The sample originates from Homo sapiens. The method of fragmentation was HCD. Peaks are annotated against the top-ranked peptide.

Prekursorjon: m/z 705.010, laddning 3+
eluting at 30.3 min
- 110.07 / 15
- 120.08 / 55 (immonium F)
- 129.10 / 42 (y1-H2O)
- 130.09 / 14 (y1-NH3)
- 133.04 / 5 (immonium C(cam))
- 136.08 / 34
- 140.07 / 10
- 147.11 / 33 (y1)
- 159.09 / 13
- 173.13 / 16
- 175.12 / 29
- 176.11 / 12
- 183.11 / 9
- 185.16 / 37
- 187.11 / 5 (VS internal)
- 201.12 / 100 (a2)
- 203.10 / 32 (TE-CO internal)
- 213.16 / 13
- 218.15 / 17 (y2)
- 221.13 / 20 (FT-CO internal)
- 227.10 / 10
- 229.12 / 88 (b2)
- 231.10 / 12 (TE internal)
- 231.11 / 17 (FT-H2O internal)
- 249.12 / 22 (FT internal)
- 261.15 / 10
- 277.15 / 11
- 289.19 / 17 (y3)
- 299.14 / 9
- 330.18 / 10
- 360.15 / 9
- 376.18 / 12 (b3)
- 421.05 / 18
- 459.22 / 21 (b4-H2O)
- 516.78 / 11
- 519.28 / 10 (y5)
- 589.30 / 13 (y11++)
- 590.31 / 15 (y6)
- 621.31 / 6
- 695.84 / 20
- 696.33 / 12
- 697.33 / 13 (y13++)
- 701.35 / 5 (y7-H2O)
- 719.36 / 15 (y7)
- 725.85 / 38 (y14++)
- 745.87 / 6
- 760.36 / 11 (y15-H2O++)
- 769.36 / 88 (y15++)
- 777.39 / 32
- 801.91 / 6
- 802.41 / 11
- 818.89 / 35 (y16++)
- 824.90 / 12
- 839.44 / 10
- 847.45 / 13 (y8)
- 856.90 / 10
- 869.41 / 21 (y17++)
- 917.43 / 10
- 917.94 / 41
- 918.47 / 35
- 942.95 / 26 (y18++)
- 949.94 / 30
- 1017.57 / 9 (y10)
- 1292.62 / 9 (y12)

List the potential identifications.
1. VEFTVSGTDC[+57.0215]VAKEATEAAK | 99%